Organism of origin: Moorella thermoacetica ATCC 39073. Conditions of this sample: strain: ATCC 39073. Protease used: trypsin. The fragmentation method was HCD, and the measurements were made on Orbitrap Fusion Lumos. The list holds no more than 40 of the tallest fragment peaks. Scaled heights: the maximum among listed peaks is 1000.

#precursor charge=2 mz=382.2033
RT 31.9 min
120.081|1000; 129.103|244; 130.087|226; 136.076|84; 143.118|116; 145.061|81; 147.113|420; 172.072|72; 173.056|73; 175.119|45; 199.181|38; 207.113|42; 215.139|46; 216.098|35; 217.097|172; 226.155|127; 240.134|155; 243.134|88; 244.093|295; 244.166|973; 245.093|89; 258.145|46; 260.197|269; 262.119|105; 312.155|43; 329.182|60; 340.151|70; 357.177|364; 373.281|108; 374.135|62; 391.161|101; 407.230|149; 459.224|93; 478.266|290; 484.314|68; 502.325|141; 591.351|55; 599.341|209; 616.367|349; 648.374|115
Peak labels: {"y1-H2O": 129.103, "y1-NH3": 130.087, "Imm-Y": 136.076, "a2": 145.061, "y1": 147.113, "b2": 173.056, "y2-H2O": 226.155, "y2": 244.166, "a3": 258.145, "a4": 329.182, "b4-NH3": 340.151, "b4": 357.177, "y3": 407.230, "y4": 478.266, "y5": 591.351, "y6": 648.374}
Ranked matches:
- N(+0.98)GIAYPK (99%)
PTMs: deamidation on N1
Molecular formula: C35H54N8O11
Theoretical neutral mass: 762.3912 Da
Error: +1.1 ppm
Matched intensity: 47%
Cleavages seen: 6 of 6